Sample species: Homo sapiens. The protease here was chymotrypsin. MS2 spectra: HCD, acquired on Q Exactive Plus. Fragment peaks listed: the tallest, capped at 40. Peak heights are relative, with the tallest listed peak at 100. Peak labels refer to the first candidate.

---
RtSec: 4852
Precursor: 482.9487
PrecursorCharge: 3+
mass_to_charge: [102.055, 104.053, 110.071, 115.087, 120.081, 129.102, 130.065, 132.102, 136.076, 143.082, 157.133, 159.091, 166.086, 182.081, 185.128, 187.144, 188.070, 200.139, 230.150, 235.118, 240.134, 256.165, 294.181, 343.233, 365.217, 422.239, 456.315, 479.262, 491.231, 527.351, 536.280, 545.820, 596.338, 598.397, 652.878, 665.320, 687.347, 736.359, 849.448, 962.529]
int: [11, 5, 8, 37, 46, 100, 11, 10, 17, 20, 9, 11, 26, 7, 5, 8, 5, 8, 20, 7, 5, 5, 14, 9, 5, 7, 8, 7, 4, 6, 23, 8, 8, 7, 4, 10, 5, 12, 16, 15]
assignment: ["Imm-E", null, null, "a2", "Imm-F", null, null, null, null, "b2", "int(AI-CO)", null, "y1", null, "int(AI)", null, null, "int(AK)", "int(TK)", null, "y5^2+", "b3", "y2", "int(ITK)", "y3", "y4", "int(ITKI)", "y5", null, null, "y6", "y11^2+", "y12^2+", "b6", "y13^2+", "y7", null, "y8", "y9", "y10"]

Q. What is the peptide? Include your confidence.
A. AAITKILAEGGGAKF - 99%

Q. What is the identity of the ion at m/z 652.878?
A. The peak at m/z 652.878 is the ion y13^2+, which here means the last 13 residues (ITKILAEGGGAKF), charge 2+.

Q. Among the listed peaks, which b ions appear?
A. b2, b3 and b6.